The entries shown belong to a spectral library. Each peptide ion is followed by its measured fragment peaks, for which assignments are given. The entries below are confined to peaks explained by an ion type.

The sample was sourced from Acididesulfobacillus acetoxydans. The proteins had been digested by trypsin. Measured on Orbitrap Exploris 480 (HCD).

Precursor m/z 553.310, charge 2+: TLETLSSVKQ
101.071; 5 "imm Q" | 102.056; 3 "imm E" | 130.051; 4 "y1-17" | 147.077; 10 "y1" | 187.145; 100 "a2" | 213.088; 3 "internal ET-18" | 215.140; 39 "b2" | 228.172; 3 "internal VK" | 231.099; 2 "internal ET" | 275.173; 21 "y2"
326.174; 5 "b3-18" | 344.184; 7 "b3" | 374.244; 3 "y3" | 427.220; 6 "b4-18" | 445.231; 5 "b4" | 461.275; 7 "y4" | 544.313; 3 "precursor-18^2" | 548.306; 22 "y5" | 661.393; 11 "y6" | 745.419; 3 "y7-17"
762.442; 23 "y7" | 873.473; 11 "y8-18" | 891.483; 49 "y8" | 1004.571; 2 "y9"
Probability: 99%

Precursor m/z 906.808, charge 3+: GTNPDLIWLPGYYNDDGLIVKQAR
136.076; 3 "imm Y" | 141.067; 4 "b2-18" | 155.082; 2 "internal PG" | 159.093; 2 "imm W" | 175.120; 2 "y1" | 212.104; 2 "internal NP" | 213.088; 5 "internal PD" | 255.110; 3 "b3-18" | 272.178; 6 "internal IW-28" | 273.122; 2 "b3"
300.172; 7 "internal IW" | 318.146; 4 "internal PGY" | 326.173; 11 "internal PDL" | 374.216; 4 "y3" | 413.257; 3 "internal LIW" | 439.258; 6 "internal PDLI" | 468.174; 2 "b5-17" | 502.312; 6 "y4" | 580.271; 3 "b6-18" | 581.257; 3 "b6-17"
598.282; 5 "b6" | 601.381; 8 "y5" | 625.339; 6 "internal PDLIW" | 683.380; 2 "a7" | 693.367; 3 "b7-18" | 694.348; 4 "b7-17" | 696.368; 3 "y12^2" | 710.281; 4 "internal PGYYND" | 711.376; 5 "b7" | 714.466; 5 "y6"
738.421; 6 "internal PDLIWL" | 777.904; 3 "y13^2" | 806.417; 4 "y14^2" | 845.932; 3 "y15-18^2" | 846.430; 8 "y15-17^2" | 854.942; 100 "y15^2" | 879.449; 2 "b8-18" | 884.573; 10 "y8" | 897.451; 3 "b8" | 902.971; 2 "y16-17^2"
911.486; 21 "y16^2" | 999.604; 5 "y9" | 1004.524; 11 "y17^2" | 1010.529; 2 "b9" | 1061.073; 5 "y18^2" | 1114.628; 3 "y10" | 1223.648; 2 "y21^2" | 1228.671; 7 "y11" | 1391.735; 5 "y12" | 1611.816; 3 "y14"
1708.884; 13 "y15"
Probability: 99%

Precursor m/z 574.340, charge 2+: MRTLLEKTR
104.054; 7 "imm M" | 112.087; 8 "imm R-17" | 175.120; 39 "y1" | 271.124; 22 "b2-17" | 288.152; 11 "b2" | 404.265; 20 "y3" | 508.811; 7 "y8^2" | 565.336; 35 "precursor-18^2" | 565.826; 100 "precursor-17^2" | 615.365; 7 "b5"
646.395; 13 "y5" | 744.415; 19 "b6" | 759.468; 22 "y6" | 860.518; 39 "y7" | 872.510; 8 "b7" | 973.563; 16 "b8"
Probability: 99%